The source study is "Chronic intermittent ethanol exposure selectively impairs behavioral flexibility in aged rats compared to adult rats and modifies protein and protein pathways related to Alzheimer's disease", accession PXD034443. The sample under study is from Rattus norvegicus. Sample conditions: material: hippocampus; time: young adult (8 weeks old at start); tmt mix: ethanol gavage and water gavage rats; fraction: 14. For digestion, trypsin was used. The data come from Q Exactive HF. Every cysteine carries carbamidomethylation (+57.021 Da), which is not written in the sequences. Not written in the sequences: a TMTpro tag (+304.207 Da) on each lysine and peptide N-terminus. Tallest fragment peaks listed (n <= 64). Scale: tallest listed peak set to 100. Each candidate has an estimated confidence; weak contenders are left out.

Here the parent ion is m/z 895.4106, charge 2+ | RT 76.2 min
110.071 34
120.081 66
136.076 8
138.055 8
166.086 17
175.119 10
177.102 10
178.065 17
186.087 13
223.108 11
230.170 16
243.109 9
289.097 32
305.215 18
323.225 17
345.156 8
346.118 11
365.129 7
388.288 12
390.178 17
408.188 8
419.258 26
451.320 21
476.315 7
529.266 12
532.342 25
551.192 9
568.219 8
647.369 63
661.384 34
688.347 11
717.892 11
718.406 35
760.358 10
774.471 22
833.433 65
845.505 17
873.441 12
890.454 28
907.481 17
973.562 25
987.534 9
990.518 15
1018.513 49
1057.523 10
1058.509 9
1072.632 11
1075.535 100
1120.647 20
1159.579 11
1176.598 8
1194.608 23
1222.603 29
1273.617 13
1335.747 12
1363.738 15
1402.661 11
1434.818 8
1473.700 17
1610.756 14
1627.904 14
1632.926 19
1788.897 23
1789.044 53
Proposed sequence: NIDADGQGFCQGGF (prob. 0.99)
Calculated mass: 1788.8062 Da
Mass error: +0.3 ppm
Bond coverage: 12 of 13
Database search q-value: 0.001
Measured neutral mass: 1788.807 Da
Ions assigned: [(166.09, "y1+"), (223.11, "y2+"), (408.19, "y4+"), (568.22, "y5+"), (419.26, "b1+"), (532.34, "b2+"), (647.37, "b3+"), (718.41, "b4+"), (833.43, "b5+"), (890.45, "b6+"), (1018.51, "b7+"), (1075.54, "b8+"), (1222.60, "b9+"), (390.18, "y4-H2O+"), (551.19, "y5-NH3+"), (1057.52, "b8-H2O+"), (1058.51, "b8-NH3+"), (990.52, "a7+"), (1194.61, "a9+"), (186.09, "int(GQ)"), (243.11, "int(GQG)"), (289.10, "int(CQ)"), (346.12, "int(CQG)"), (365.13, "int(GFC)"), (120.08, "imm F"), (305.22, "cleaved tag")]